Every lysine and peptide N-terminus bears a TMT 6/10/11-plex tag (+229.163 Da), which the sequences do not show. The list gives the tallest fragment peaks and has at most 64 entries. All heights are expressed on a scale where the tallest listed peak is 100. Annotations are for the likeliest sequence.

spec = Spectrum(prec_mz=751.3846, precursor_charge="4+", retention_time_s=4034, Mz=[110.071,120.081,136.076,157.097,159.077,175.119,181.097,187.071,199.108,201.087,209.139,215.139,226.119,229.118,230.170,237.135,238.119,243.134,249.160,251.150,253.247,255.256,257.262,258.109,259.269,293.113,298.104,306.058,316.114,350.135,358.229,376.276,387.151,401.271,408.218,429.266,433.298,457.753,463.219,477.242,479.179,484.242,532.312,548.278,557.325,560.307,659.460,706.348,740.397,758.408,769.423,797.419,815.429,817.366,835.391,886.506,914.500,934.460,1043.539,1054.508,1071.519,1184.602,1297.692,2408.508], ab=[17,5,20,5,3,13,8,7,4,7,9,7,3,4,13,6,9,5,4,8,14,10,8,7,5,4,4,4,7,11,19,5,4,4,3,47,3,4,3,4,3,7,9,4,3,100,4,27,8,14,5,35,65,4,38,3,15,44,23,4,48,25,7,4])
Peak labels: 560.307: b3+, 815.429: b6+, 1071.519: y10+, 429.266: b2+, 934.460: y9+, 835.391: y8+, 797.419: b6-H2O+, 706.348: y7+, 1184.602: y11+, 1043.539: b8+, 136.076: imm(Y), 358.229: b1+, 110.071: imm(H), 914.500: b7+, 758.408: b5+, 175.119: y1+, 230.170: tag ion, 350.135: GEY internal, 532.312: a3+, 209.139: HV-CO internal, 740.397: b5-H2O+, 181.097: PT-H2O internal, 251.150: LH internal, 201.087: AE internal, 316.114: EGE internal, 484.242: PTGVE internal, 258.109: AEG internal, 1297.692: y12+, 215.139: EL-CO internal, 187.071: EG internal, 237.135: HV internal, 243.134: EL internal, 157.097: GV internal, 293.113: EY internal, 229.118: VE internal, 401.271: a2+, 477.242: y4+, 199.108: PT internal, 298.104: EGE-H2O internal, 548.278: y5+, 387.151: AEGE internal, 886.506: a7+, 463.219: GEYI internal, 159.077: TG internal, 479.179: EGEY internal
Candidate peptides:
#1 QAMPTGVELAEGEYILHVEGTASSQR, near certain
Modifications: only the fixed ones
Theoretical neutral mass: 3001.5018 Da
Precursor error: +2.5 ppm
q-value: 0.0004
Measured neutral mass: 3001.509 Da

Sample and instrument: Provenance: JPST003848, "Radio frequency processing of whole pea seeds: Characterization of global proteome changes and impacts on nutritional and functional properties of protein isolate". Biological source: Lathyrus oleraceus subsp. oleraceus. Experimental condition: material: seed protein isolate. Digestion enzyme: trypsin. Tandem mass spectra were obtained on Q Exactive.